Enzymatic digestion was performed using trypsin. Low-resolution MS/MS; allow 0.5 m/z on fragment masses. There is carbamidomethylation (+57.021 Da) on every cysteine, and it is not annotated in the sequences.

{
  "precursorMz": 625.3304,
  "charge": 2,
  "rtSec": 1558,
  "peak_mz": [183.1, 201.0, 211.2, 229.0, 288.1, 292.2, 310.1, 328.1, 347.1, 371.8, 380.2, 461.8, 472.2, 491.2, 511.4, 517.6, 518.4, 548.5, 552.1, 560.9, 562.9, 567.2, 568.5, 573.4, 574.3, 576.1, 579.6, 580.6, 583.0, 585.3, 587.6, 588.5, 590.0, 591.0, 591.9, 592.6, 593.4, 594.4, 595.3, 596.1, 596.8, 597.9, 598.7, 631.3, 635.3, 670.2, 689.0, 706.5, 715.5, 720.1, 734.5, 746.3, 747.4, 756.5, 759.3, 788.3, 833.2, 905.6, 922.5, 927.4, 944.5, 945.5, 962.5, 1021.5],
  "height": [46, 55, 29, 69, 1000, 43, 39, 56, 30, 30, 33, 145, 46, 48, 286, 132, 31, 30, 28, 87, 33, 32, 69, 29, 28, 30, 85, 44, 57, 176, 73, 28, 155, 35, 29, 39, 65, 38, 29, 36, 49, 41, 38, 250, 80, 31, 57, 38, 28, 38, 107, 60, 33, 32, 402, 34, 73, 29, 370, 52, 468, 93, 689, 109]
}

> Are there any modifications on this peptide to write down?
No, none.

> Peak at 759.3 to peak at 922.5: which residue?
Observed 163.2, residue mass 163.1, matched to tyrosine (Y).

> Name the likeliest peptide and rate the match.
1) EVVYKNNDIR [secure]

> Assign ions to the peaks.
- y2, 288.1
- b8, 962.5
- b8-H2O, 944.5
- y6, 759.3
- y7, 922.5
- y8++, 511.4
- y5, 631.3
- y7++, 461.8
- y8, 1021.5
- b8-H2O 13C, 945.5
- y9++, 560.9
- a2, 201.0
- b4, 491.2
- b3-H2O, 310.1
- y6++, 380.2
- b2-H2O, 211.2
- b6-H2O, 715.5

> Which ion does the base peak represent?
Identity of m/z 288.1: y2 - the last 2 residues (IR), charge 1+.

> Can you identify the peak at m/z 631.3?
It is y5 at m/z 631.3: the last 5 residues (NNDIR), charge 1+.

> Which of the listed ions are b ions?
b4 and b8.